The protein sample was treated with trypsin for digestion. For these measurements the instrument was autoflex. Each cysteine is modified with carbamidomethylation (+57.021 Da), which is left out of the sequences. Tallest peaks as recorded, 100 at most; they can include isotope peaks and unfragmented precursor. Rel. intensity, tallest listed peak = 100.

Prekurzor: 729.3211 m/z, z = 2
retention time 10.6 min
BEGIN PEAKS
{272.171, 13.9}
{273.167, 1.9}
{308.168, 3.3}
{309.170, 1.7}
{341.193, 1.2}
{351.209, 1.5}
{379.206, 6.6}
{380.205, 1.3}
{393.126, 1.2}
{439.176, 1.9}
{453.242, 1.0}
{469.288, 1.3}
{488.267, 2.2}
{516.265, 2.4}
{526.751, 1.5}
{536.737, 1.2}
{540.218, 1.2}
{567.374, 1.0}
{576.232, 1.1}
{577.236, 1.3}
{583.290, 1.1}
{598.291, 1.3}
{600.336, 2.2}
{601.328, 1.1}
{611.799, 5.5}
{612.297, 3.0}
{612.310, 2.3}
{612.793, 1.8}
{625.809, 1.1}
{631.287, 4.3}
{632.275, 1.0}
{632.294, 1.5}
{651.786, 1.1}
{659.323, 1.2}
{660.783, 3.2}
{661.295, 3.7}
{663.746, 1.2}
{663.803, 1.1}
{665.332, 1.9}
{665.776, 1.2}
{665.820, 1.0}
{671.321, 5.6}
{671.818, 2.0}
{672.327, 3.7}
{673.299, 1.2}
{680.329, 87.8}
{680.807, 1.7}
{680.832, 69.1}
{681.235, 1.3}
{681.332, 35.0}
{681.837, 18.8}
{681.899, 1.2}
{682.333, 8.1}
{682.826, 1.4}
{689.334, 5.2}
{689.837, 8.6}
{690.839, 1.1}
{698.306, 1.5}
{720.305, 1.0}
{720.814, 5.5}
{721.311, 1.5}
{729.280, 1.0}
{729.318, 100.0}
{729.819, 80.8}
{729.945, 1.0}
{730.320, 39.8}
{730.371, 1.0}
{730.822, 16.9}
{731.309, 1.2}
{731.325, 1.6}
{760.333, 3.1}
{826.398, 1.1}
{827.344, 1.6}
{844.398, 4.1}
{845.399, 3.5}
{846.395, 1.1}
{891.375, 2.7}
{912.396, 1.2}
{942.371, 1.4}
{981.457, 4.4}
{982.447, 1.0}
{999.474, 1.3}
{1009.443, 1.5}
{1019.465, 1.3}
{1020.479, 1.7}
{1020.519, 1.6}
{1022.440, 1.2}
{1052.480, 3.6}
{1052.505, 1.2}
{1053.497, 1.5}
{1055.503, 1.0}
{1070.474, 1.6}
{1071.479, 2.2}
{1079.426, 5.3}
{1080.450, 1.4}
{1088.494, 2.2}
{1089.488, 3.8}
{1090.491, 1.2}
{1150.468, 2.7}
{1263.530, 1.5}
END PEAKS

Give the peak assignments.
272.171 is y2 +PR, 439.176 is y3 +S[Phospho], 698.306 is y5 +MK, 827.344 is y6 +E, 942.371 is y7 +D, 1079.426 is y8 +H, 540.218 is y8^2, 1150.468 is y9 +A, 1263.530 is y10 +L, 632.275 is y10^2, 660.783 is y11^2 +G, 308.168 is b3 +HGL, 379.206 is b4 +A, 516.265 is b5 +H, 631.287 is b6 +D, 760.333 is b7 +E, 891.375 is b8 +M, 1019.465 is b9 +K, 341.193 is y3-H3PO4, 469.288 is y4-H3PO4, 600.336 is y5-H3PO4, 844.398 is y7-H3PO4, 981.457 is y8-H3PO4, 1052.505 is y9-H3PO4, 526.751 is y9-H3PO4^2, 583.290 is y10-H3PO4^2, 611.799 is y11-H3PO4^2, 651.786 is y11-H2O^2, 1088.494 is b10-H3PO4, 351.209 is a4, 488.267 is a5, 680.329 is precursor-H3PO4^2, 720.305 is precursor-H2O^2, 720.814 is precursor-NH3^2, 729.318 is precursor^2, 380.205 is b4+i, 612.297 is y11-H3PO4^2+i, 612.793 is y11-H3PO4^2+2i, 632.294 is b6+i, 680.832 is precursor-H3PO4^2+i, 681.332 is precursor-H3PO4^2+2i, 681.837 is precursor-H3PO4^2+3i, 721.311 is precursor-NH3^2+i, 729.819 is precursor^2+i, 730.320 is precursor^2+2i, 730.822 is precursor^2+3i, 845.399 is y7-H3PO4+i, 846.395 is y7-H3PO4+2i

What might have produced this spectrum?
HGLAHDEMKS[Phospho]PR, 99%